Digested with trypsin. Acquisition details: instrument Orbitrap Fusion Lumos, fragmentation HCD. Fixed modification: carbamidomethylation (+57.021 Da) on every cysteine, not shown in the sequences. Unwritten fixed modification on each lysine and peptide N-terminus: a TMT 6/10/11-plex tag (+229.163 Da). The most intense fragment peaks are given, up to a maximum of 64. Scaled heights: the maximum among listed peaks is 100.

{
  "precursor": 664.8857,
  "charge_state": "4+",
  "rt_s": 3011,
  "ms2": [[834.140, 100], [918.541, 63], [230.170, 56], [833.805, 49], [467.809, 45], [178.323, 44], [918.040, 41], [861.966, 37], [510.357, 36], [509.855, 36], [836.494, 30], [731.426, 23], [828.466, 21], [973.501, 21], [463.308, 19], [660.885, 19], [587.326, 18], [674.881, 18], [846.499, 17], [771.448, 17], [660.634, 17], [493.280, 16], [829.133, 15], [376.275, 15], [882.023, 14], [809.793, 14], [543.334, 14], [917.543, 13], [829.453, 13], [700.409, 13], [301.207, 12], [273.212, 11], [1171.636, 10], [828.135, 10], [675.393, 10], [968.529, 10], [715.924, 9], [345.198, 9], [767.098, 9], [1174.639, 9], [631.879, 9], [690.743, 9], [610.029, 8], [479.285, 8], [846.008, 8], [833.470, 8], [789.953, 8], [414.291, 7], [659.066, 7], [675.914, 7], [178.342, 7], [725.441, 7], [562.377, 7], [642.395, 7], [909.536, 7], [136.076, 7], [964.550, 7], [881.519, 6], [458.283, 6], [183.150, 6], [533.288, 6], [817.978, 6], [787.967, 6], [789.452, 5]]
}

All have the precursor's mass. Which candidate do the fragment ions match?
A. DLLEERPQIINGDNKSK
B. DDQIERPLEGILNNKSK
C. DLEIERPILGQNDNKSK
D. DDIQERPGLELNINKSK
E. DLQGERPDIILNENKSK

Candidate C.

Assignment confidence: confident, 99%
Annotated peaks: tag ion = 230.170; b1 = 345.198; y1 = 376.275; b2 = 458.283; y2 = 463.308; y4²⁺ = 467.809; b6²⁺ = 493.280; b7-NH3²⁺ = 533.288; b3 = 587.326; y12³⁺ = 610.029; prec-NH3⁴⁺ = 660.634; prec-NH3⁴⁺ 13C = 660.885; y8²⁺ = 674.881; y14³⁺ = 690.743; b4 = 700.409; y9²⁺ = 731.426; y16³⁺ = 771.448; y10²⁺ = 787.967; b5 = 829.453; y11²⁺ = 836.494; b13²⁺ = 861.966; b6-NH3 = 968.529